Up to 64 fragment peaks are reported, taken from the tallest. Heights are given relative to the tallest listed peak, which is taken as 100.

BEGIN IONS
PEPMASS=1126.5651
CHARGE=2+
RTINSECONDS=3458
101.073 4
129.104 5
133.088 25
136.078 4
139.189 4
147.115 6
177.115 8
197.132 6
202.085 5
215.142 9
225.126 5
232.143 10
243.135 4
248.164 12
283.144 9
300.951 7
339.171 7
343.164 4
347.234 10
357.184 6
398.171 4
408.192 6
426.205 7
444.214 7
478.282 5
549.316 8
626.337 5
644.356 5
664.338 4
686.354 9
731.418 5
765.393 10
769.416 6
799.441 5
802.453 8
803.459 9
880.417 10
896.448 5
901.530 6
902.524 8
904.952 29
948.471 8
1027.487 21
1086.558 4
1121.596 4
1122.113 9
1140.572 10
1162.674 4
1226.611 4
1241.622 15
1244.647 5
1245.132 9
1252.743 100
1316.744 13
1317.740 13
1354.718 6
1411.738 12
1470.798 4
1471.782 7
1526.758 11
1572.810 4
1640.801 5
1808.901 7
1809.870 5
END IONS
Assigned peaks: 147.115 y1+; 248.164 y2+; 347.234 y3+; 478.282 y4+; 549.316 y5+; 664.338 y6+; 765.393 y7+; 880.417 y8+; 1027.487 y9+; 1140.572 y10+; 1241.622 y11+; 1354.718 y12+; 1411.738 y13+; 1526.758 y14+; 1640.801 y15+; 1808.901 y17+; 904.952 y17++; 948.471 y18++; 243.135 b2+; 357.184 b3+; 444.214 b4+; 129.104 y1-H2O+; 896.448 y17-NH3++; 225.126 b2-H2O+; 339.171 b3-H2O+; 426.205 b4-H2O+; 215.142 a2+; 283.144 internal PAN; 398.171 internal PANN[+0.9840]
Match: EINSPANN[+0.9840]GLTIFDTDAMVTK (confidence 90%)
PTMs: deamidation on N8; Formula: C96H154N24O36S; Calculated mass: 2251.0678 Da; Intensity explained: 44%; Backbone bonds with an ion: 18 of 20; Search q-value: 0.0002; Order taken from the database: E1-I2, P5-A6

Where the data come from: Experimental condition: material: bacterial cells; medium: meat simulation medium; time: exponential growth phase. Proteins were cut into peptides with trypsin. Acquired on Q Exactive HF-X with HCD.